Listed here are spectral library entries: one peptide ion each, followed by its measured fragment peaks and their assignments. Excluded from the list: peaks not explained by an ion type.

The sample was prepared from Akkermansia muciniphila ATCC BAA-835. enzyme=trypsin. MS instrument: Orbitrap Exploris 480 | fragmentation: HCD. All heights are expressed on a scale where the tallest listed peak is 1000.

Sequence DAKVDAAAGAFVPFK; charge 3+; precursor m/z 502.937
120.081; 232 imm. F
129.102; 565 y1-H2O
130.086; 425 y1-NH3
147.113; 633 y1
276.134; 89 internal GAF
294.181; 100 y2
391.234; 1000 y3
414.235; 71 b4
490.302; 209 y4
529.264; 74 b5
600.298; 345 b6
637.371; 267 y5
671.335; 441 b7
708.407; 108 y6
765.429; 343 y7
799.391; 98 b9
836.468; 108 y8
Match confidence: near certain